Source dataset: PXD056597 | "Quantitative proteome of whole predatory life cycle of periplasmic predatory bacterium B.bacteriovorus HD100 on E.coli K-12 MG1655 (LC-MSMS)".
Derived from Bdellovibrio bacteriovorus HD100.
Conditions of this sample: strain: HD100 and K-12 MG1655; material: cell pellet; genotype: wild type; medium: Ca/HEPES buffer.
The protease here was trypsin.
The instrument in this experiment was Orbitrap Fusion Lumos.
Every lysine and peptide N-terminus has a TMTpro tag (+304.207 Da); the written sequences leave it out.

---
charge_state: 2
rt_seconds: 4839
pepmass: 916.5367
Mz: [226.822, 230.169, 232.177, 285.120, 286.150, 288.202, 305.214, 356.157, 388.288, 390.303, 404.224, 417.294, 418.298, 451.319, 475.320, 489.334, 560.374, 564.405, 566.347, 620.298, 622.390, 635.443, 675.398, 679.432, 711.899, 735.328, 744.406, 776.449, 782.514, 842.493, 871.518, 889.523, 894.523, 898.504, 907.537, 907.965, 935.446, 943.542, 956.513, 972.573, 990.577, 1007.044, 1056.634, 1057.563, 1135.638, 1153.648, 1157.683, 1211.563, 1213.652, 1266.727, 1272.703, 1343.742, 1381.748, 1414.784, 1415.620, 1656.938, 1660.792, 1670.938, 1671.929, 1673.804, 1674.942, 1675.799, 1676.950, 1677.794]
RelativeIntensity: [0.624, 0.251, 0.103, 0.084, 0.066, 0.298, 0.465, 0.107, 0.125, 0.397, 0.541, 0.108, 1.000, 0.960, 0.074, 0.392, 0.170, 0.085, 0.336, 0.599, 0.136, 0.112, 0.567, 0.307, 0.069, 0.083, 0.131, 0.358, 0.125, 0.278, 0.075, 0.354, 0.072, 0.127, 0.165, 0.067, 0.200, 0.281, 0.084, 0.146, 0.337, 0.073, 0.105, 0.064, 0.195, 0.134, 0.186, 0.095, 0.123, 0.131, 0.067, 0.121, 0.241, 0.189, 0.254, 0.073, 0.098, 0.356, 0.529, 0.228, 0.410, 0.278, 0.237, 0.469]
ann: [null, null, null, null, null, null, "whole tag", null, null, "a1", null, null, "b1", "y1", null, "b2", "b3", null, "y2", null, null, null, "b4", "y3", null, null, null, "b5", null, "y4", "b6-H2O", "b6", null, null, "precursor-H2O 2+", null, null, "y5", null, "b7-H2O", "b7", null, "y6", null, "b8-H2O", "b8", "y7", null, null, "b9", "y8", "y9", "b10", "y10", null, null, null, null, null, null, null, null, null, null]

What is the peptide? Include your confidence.
IAADTLTYLDK
Conf.: firm, 99%

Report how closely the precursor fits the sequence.
Using the theoretical m/z of 916.5367, one obtains an error of 0.0 ppm.

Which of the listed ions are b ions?
b1, b2, b3, b4, b5, b6, b7, b8, b9 and b10.

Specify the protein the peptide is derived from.
Methionine aminopeptidase (map, Q6MNC1), residues 20 to 30.